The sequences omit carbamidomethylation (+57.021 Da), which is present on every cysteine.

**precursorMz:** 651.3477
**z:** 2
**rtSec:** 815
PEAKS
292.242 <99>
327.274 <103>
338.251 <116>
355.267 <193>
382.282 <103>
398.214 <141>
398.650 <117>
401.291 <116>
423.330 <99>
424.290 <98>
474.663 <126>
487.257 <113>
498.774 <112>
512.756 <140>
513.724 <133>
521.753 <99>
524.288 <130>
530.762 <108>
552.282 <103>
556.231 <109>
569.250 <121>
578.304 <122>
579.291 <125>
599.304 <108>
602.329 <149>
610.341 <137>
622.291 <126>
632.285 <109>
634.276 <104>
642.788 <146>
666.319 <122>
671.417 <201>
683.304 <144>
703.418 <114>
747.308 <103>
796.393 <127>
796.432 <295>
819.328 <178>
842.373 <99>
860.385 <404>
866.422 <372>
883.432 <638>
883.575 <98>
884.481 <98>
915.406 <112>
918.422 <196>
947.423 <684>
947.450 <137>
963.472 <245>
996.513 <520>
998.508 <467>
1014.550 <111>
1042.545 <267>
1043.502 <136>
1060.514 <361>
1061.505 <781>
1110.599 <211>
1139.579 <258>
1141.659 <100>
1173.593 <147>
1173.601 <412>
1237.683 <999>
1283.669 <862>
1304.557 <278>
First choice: KLLSLDM(ox)SHNK
ID confidence: 99%
Calculated monoisotopic mass: 1300.6809 Da | Explained intensity: 31% | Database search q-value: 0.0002 | From protein: Lumican (lum, A0A8C9YRR8) | Protein positions: 189-199 | Neutral mass: 1300.681 Da | Residues the ladder does not order: M7-S8, H9-N10
Peak annotations:
398.214	y3
632.285	y5
747.308	y6
860.385	y7
947.423	y8
1060.514	y9
530.762	y9++
1173.593	y10
355.267	b3
578.304	b10++
796.393	y7-CH4SO
842.373	y7-H2O
883.432	y8-CH4SO
996.513	y9-CH4SO
1043.502	y9-NH3
521.753	y9-H2O++
424.290	b4-H2O
512.756	b9-NH3++
327.274	a3

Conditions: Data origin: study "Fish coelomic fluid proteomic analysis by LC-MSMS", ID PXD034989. The sample was digested using trypsin. The instrument used was timsTOF Pro.